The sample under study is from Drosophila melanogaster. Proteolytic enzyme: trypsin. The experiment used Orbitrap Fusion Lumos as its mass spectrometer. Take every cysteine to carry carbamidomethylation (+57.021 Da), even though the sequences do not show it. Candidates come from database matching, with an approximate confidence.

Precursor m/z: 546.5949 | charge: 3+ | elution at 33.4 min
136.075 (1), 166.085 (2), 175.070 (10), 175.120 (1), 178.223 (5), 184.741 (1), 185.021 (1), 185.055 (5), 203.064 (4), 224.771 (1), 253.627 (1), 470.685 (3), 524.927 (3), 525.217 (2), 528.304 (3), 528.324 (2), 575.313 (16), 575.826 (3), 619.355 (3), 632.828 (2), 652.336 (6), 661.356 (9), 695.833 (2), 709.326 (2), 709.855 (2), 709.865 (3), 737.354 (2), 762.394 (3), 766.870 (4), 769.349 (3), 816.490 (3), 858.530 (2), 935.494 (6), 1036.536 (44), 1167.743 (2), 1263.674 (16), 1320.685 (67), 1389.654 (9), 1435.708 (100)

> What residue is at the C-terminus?
Arginine, R.

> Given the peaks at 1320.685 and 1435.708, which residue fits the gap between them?
The match is aspartate (D): gap 115.023, residue mass 115.027.

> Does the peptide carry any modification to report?
No, none.

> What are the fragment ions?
{"y1 +R": 175.120, "y5": 619.355, "y7 +CR": 935.494, "y8 +T": 1036.536, "y9(2+) +I": 575.313, "y10 +N": 1263.674, "y11 +G": 1320.685, "y12 +D": 1435.708, "b2 +DS": 203.064, "y11-17(2+)": 652.336, "y12-17(2+)": 709.855, "b2-18": 185.055, "a2": 175.070}

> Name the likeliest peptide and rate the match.
#1 DSDGNITCRPIFSR	0.99

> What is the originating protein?
Eukaryotic translation initiation factor 2 subunit 3 (eIF2gamma, Q24208), residues 303 to 316.

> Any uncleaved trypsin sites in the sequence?
No site was missed.

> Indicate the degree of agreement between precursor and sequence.
The calculated m/z equals 546.5949; accordingly, the error equals +0.1 ppm.

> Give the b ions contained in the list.
b2.